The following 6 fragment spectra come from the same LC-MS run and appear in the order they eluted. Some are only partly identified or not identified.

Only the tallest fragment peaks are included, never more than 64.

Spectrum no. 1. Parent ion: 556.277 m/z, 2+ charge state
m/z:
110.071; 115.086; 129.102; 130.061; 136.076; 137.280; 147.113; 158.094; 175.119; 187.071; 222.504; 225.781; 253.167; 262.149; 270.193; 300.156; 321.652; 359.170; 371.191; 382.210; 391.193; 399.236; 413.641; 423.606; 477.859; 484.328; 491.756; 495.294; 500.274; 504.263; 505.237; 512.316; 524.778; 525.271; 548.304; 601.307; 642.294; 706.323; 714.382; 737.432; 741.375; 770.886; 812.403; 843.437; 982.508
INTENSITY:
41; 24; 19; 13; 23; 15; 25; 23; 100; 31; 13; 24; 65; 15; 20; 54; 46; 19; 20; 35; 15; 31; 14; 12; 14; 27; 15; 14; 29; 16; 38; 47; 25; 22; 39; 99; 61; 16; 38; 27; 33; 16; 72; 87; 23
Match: DAIAVHNTDR (prob. 0.95)
Monoisotopic mass: 1110.5418 Da; Share of listed intensity explained: 37%; Backbone bonds with an ion: 7 of 9; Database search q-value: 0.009
Peak assignments:
y1: 175.119
y7: 812.403
y5: 642.294
b3: 300.156
y5(2+): 321.652
imm H: 110.071
y4: 505.237
y6: 741.375
b2: 187.071
y1-NH3: 158.094
b4: 371.191
y3: 391.193

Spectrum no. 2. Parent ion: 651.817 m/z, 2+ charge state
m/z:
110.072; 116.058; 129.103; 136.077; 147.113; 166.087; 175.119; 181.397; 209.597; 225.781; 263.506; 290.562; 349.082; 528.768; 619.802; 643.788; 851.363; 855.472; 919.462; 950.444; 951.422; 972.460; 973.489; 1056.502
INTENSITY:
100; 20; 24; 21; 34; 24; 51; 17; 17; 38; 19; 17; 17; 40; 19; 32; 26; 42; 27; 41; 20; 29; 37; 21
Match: no confident match

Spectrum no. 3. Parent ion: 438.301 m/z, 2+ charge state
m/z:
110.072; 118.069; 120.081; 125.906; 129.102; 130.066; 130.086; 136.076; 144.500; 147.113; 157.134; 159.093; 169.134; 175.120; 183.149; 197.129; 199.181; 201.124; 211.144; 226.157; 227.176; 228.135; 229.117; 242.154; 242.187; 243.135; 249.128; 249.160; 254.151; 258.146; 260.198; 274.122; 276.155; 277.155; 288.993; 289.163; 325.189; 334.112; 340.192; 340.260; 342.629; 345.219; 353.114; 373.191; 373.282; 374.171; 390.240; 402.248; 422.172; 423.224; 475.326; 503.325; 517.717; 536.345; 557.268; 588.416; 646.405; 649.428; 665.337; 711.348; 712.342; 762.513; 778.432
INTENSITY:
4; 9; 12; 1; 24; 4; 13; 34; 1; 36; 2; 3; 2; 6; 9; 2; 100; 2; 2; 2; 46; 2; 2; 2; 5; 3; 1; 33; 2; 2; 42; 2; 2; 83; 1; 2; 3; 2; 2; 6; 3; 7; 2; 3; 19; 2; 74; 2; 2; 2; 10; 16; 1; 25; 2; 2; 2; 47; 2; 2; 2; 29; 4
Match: no peptide assigned

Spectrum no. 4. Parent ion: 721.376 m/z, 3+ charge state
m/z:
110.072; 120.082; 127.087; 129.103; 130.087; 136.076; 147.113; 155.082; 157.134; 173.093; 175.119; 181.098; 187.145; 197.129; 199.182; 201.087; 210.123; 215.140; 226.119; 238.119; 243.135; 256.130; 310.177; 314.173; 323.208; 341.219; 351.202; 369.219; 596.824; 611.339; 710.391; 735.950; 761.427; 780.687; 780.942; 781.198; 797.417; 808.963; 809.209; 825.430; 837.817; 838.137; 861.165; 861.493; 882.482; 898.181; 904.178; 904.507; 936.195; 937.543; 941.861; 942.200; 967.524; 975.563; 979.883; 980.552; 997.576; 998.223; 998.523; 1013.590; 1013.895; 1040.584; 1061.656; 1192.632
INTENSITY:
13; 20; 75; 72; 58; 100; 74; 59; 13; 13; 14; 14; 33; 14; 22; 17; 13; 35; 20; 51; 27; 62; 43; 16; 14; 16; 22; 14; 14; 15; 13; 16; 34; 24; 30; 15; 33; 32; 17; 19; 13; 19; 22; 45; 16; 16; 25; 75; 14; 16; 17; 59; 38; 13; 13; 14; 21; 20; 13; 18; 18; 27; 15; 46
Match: EAIEINNSVPQGLSSSIFTR (prob. 0.90)
Monoisotopic mass: 2161.1015 Da; Share of listed intensity explained: 12%; Backbone bonds with an ion: 7 of 19; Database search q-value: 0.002
Peak assignments:
y11: 1192.632
y9: 967.524
y7: 797.417
imm F: 120.082
b2: 201.087
b3: 314.173
y1: 175.119
y11(2+): 596.824
y6: 710.391
a2: 173.093

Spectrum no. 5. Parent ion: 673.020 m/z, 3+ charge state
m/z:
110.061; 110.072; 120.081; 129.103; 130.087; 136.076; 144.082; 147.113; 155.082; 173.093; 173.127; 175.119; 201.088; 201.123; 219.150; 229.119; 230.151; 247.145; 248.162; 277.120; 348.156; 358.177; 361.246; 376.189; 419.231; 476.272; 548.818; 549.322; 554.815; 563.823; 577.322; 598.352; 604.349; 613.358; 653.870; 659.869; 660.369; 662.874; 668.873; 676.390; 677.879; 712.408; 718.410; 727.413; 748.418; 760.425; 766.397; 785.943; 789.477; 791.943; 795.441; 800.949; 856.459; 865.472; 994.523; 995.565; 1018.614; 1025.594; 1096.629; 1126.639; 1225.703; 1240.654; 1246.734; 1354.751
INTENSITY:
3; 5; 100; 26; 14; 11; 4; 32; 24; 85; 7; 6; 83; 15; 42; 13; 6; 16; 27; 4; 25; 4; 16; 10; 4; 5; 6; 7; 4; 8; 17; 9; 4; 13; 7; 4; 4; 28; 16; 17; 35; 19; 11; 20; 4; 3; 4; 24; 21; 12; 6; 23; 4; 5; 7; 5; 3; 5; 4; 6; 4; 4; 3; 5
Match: unidentified

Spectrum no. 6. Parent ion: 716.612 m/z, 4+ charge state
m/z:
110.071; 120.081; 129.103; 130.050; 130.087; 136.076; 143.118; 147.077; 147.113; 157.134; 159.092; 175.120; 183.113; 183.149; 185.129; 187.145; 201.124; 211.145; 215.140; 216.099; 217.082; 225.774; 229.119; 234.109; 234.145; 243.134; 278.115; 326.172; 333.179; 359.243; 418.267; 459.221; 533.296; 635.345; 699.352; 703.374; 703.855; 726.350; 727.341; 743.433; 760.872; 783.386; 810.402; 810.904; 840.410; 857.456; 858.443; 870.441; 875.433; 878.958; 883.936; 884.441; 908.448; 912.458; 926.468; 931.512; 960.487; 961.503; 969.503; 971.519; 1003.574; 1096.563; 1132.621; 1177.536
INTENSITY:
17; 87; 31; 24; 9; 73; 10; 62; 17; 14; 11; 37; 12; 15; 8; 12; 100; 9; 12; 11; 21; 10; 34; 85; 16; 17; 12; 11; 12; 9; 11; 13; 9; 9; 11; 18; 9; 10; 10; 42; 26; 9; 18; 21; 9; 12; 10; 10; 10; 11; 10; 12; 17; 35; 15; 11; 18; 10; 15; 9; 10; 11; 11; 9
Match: unassigned

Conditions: This sample is of Triticum aestivum origin. Experimental condition: material: protoplasts; genotype: transient expression of TaSGT1-GFP; treatment: bait TaSGT1-GFP; time: 16 h after transfection; extract: immunoprecipitation eluate. The digesting enzyme was trypsin. Note that fragmentation was by HCD.